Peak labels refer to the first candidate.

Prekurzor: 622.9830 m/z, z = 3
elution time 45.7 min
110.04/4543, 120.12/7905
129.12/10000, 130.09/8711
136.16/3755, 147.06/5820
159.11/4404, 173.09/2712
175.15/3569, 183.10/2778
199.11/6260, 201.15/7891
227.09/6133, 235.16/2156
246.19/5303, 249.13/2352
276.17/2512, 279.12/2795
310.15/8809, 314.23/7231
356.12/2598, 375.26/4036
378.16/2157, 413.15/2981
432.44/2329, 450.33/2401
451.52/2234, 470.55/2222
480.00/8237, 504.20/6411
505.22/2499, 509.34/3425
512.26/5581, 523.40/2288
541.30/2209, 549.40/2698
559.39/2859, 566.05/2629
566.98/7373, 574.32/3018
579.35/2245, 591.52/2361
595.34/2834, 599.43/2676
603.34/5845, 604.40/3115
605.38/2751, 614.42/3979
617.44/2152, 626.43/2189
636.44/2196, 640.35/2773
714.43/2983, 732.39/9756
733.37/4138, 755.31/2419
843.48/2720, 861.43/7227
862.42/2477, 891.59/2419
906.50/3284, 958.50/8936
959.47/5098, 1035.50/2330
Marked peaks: 175.15 is y1 +R, 246.19 is y2 +A, 375.26 is y3 +E, 504.20 is y4 +E, 603.34 is y5 +V, 732.39 is y6 +E, 861.43 is y7 +E, 958.50 is y8 +P, 480.00 is y8²⁺, 523.40 is y9²⁺ +S, 549.40 is b5, 636.44 is b6 +S, 714.43 is y6-H2O, 843.48 is y7-H2O, 110.04 is imm. H, 159.11 is imm. W, 505.22 is y4 isotope, 733.37 is y6 isotope, 862.42 is y7 isotope, 959.47 is y8 isotope
Putative IDs:
  LKHGISWSPEEVEEAR [0.99]
Mods: none; Elemental formula: C82H127N23O27; Precursor error: -0.0 ppm; Matched intensity: 36%; Bond coverage: 11 of 15; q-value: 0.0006; Precursor neutral mass: 1865.927 Da; Order not fixed by the main ion series: L1-I5

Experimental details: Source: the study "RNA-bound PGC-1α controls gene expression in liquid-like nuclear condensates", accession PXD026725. The sample analysed here came from Mus musculus. The study asks how the C-terminal domain of the transcriptional coactivator PGC-1α binds RNA and assembles protein complexes in muscle cells. Recombinant His-tagged PGC-1α CTD was used to pull down interacting proteins from C2C12 myotube nuclear extracts, with or without RNase treatment, against no-bait controls; TMT proteomics was also performed. The enzyme used for digestion was trypsin. The fragment scans are low resolution (about ±0.5 m/z).